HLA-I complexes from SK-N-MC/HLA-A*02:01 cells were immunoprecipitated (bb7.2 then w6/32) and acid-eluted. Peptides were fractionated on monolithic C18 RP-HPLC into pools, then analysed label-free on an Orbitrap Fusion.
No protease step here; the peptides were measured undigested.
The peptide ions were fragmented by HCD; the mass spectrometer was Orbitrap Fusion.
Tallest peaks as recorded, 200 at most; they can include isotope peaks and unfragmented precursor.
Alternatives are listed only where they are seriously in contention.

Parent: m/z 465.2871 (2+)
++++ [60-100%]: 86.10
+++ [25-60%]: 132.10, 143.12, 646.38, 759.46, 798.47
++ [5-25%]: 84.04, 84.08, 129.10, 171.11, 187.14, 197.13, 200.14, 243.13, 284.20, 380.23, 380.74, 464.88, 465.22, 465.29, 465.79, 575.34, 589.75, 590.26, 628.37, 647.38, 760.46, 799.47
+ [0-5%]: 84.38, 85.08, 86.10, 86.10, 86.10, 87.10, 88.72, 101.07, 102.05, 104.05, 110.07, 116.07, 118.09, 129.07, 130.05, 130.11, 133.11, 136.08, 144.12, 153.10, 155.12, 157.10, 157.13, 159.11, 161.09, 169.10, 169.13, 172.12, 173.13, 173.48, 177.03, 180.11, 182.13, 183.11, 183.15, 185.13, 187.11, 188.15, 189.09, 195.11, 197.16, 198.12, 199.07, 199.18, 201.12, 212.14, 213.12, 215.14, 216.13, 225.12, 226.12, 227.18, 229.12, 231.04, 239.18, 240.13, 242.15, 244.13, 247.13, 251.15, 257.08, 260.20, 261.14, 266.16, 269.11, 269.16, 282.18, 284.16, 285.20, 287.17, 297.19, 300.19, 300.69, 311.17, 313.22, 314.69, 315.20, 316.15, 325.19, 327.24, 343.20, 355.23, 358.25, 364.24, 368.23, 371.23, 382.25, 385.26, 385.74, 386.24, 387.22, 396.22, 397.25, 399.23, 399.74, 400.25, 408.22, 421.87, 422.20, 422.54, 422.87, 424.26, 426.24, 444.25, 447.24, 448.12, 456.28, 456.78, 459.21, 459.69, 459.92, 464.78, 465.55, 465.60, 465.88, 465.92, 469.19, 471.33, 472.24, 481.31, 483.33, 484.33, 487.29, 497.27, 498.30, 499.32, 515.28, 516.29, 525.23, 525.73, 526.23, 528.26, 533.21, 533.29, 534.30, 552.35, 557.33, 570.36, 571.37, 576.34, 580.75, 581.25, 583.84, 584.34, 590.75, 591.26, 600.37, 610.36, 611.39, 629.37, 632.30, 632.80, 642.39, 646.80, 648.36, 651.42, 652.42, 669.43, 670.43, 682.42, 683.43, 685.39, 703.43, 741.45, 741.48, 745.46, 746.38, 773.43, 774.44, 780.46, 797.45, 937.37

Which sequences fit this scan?
1. GLIAKSVEI: 0.99

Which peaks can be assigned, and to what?
84.04 → imm E-H2O
84.08 → imm K-NH3
85.08 → imm K-NH3+i
86.10 → imm L/I
102.05 → imm E
132.10 → y(1)
133.11 → y(1)+i
143.12 → a(2)
144.12 → a(2)+i
153.10 → b(2)-H2O
157.13 → int IA-CO
159.11 → int SV-CO
169.10 → int SV-H2O
171.11 → b(2)
172.12 → b(2)+i
185.13 → int IA
187.11 → int SV
198.12 → int KS-H2O
199.18 → int LI-CO
200.14 → int AK
201.12 → int VE-CO
216.13 → int KS
227.18 → int LI
229.12 → int VE
243.13 → y(2)-H2O
261.14 → y(2)
269.16 → int AKS-H2O
284.20 → b(3)
285.20 → b(3)+i
287.17 → int AKS
297.19 → int KSV-H2O
313.22 → int IAK
314.69 → y(6)-H2O^2
315.20 → int KSV
316.15 → int SVE
327.24 → a(4)
355.23 → b(4)
371.23 → y(7)-H2O^2
380.23 → y(7)^2
380.74 → y(7)^2+i
386.24 → int AKSV
399.74 → b(8)^2
400.25 → int IAKS
444.25 → int KSVE
447.24 → y(4)
456.28 → precursor-H2O^2
456.78 → precursor-H2O^2+i
465.29 → precursor^2
465.79 → precursor^2+i
483.33 → b(5)
484.33 → b(5)+i
552.35 → b(6)-H2O
557.33 → y(5)-H2O
570.36 → b(6)
571.37 → b(6)+i
575.34 → y(5)
576.34 → y(5)+i
628.37 → y(6)-H2O
629.37 → y(6)-H2O+i
646.38 → y(6)
647.38 → y(6)+i
651.42 → b(7)-H2O
652.42 → b(7)-H2O+i
669.43 → b(7)
670.43 → b(7)+i
741.45 → y(7)-H2O
759.46 → y(7)
760.46 → y(7)+i
780.46 → b(8)-H2O
798.47 → b(8)
799.47 → b(8)+i